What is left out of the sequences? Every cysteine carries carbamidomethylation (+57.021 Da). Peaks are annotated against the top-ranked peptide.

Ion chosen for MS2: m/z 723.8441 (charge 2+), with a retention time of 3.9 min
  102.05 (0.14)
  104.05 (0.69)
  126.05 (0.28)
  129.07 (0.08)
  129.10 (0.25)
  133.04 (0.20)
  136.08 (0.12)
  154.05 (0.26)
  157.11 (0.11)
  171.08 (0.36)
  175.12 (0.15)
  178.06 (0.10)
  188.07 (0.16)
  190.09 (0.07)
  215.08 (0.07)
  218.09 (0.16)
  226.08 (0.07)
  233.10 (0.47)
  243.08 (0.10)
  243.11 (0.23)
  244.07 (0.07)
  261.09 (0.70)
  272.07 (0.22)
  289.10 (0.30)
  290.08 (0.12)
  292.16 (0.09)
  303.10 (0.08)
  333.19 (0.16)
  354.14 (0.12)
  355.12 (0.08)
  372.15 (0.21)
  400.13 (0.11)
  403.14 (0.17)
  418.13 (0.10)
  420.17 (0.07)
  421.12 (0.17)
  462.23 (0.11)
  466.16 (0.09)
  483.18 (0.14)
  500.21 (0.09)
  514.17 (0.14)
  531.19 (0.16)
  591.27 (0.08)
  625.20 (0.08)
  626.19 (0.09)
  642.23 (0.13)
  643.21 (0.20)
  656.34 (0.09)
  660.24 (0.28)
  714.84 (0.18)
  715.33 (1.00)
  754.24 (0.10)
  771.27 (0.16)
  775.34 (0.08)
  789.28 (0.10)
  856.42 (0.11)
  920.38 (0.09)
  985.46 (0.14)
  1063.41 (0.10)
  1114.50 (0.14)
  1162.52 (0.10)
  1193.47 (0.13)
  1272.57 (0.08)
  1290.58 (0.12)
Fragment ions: precursor-NH3 2+ = 715.33; precursor-H2O 2+ = 714.84; y3 = 333.19; y1 = 175.12; E immonium = 102.05; b9 = 1114.50; b8 = 985.46; y11 = 1290.58; b7 = 856.42; y4 = 462.23; y1-H2O = 157.11; y10 = 1162.52; b5 = 656.34; y5 = 591.27; b11 = 1272.57
Candidate: RQLEEAEEEASR (0.99)
Mods: none
Precursor mass error: -0.7 ppm
Intensity explained: 24%
Cleavages seen: 7 of 11
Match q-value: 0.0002
Order not shown by the fragments: L3-E5, A6-E7, A10-S11

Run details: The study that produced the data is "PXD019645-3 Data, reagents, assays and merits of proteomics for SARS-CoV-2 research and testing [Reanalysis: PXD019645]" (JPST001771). Experimental condition: material: cells. Protease for the digest: trypsin. Tandem mass spectra were obtained on Orbitrap Fusion Lumos.